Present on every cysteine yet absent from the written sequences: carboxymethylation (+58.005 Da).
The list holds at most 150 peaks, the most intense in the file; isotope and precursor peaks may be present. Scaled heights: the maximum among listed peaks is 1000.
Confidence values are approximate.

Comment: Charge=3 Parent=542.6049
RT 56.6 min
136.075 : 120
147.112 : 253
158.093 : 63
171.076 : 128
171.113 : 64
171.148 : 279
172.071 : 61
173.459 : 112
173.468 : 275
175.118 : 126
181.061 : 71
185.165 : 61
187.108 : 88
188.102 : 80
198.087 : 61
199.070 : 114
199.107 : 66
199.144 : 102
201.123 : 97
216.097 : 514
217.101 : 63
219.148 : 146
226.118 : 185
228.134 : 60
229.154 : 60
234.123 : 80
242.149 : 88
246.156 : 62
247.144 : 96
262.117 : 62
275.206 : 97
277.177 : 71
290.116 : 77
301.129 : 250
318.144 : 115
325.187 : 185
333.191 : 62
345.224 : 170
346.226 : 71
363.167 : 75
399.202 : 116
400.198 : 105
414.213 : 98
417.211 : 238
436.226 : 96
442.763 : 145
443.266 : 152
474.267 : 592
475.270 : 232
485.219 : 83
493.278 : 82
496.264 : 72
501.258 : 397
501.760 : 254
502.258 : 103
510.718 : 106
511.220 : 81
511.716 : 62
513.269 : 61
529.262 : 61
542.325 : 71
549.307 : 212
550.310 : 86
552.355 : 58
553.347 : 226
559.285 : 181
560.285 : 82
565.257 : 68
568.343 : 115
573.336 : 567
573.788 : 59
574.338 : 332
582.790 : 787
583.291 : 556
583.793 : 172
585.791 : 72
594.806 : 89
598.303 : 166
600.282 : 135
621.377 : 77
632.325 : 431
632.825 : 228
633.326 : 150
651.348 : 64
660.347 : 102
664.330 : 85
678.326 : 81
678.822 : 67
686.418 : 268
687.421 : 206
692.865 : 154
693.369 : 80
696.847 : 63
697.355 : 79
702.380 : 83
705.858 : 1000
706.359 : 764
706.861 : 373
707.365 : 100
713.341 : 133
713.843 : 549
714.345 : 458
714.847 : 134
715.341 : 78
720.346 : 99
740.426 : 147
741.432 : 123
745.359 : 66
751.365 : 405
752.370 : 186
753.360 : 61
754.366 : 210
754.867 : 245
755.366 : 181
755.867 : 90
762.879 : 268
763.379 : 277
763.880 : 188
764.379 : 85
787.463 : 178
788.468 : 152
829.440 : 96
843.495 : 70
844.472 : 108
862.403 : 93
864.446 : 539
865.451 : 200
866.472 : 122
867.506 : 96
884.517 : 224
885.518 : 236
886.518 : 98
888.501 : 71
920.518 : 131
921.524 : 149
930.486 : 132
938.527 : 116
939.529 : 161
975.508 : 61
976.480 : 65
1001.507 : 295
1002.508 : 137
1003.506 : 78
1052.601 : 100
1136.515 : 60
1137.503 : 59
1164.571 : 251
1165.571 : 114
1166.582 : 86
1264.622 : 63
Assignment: TNFVYHLSDLCKK
Estimated probability: 99%
Mods: only the fixed ones; Calculated monoisotopic mass: 1624.7919 Da; Bond coverage: 12 of 12; Protein's organism: Sus scrofa; Observed mass: 1624.793 Da; Residues whose order the peaks leave open: none
Marked peaks: 136.075 (immonium Y) | 147.112 (y1) | 188.102 (a2) | 198.087 (b2-H2O) | 199.070 (b2-NH3) | 216.097 (b2) | 217.101 (b2 13C) | 275.206 (y2) | 363.167 (b3) | 400.198 (int VYH) | 414.213 (int YHL) | 436.226 (y3) | 501.258 (y8 2+) | 501.760 (y8 2+ 13C) | 502.258 (y8 2+ 13C2) | 549.307 (y4) | 550.310 (y4 13C) | 573.788 (y9-H2O 2+) | 582.790 (y9 2+) | 583.291 (y9 2+ 13C) | 583.793 (y9 2+ 13C2) | 632.325 (y10 2+) | 632.825 (y10 2+ 13C) | 633.326 (y10 2+ 13C2) | 664.330 (y5) | 696.847 (y11-H2O 2+) | 705.858 (y11 2+) | 706.359 (y11 2+ 13C) | 706.861 (y11 2+ 13C2) | 707.365 (y11 2+ 13C3) | 751.365 (y6) | 752.370 (y6 13C) | 754.366 (y12-NH3 2+) | 754.867 (y12-NH3 2+ 13C) | 755.366 (y12-NH3 2+ 13C2) | 755.867 (y12-NH3 2+ 13C3) | 762.879 (y12 2+) | 763.379 (y12 2+ 13C) | 763.880 (y12 2+ 13C2) | 764.379 (y12 2+ 13C3) | 864.446 (y7) | 865.451 (y7 13C) | 1001.507 (y8) | 1002.508 (y8 13C) | 1003.506 (y8 13C2) | 1164.571 (y9) | 1165.571 (y9 13C) | 1166.582 (y9 13C2)
Looks chimeric with: KVPQVSTPTLVEVAR/3 at m/z 541.99, with 175.118 (y1) | 246.156 (y2) | 345.224 (y3) | 474.267 (y4) | 573.336 (y5) | 686.418 (y6) | 740.426 (b7) | 787.463 (y7) | 884.517 (y8) | 938.527 (b9)

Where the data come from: The analysed material came from Sus scrofa. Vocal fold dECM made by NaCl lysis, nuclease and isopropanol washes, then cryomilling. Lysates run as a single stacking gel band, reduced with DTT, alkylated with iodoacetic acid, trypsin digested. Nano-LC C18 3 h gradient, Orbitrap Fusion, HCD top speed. Recorded for this sample: material: vocal fold; treatment: native (not decellularized). The protease here was trypsin. For these measurements the instrument was Orbitrap Fusion.